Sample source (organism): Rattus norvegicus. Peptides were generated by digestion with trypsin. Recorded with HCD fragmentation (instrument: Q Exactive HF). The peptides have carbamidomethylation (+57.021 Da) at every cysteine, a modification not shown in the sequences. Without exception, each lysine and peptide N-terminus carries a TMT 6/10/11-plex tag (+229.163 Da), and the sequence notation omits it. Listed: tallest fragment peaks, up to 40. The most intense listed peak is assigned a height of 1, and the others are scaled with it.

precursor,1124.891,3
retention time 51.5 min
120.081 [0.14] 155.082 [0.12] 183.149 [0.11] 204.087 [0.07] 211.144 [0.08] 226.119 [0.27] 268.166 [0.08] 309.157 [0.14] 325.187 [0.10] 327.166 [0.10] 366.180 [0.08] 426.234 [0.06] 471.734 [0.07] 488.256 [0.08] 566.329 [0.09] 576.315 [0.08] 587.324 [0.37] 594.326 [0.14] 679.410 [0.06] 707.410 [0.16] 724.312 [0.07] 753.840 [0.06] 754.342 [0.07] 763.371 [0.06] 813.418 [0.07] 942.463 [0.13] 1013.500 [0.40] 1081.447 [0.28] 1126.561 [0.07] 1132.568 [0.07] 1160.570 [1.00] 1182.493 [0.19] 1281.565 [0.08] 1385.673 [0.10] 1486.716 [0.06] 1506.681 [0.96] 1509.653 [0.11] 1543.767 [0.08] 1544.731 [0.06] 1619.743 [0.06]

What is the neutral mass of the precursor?
3371.651 Da. Working: subtract the proton mass 1.00728 from the m/z, then multiply by 3.

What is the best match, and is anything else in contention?
EEVPEEAFPGATGPLLPQVTPMEASEMMR (prob. 99%)

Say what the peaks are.
| m/z | ion |
|---|---|
| 120.081 | imm. F |
| 155.082 | int(PG) |
| 183.149 | int(PL-28) |
| 211.144 | int(PL) |
| 226.119 | int(PQ) |
| 268.166 | int(GPL) |
| 325.187 | int(PQV) |
| 327.166 | int(PGAT) |
| 426.234 | int(PQVT) |
| 488.256 | b2 |
| 587.324 | b3 |
| 724.312 | y6 |
| 753.840 | y13^2 |
| 754.342 | y13^2 13C |
| 813.418 | b5 |
| 942.463 | b6 |
| 1013.500 | b7 |
| 1081.447 | y9 |
| 1132.568 | a8 |
| 1160.570 | b8 |
| 1182.493 | y10 |
| 1281.565 | y11 |
| 1385.673 | b11 |
| 1486.716 | b12 |
| 1506.681 | y13 |
| 1619.743 | y14 |

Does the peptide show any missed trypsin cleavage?
Count: 0.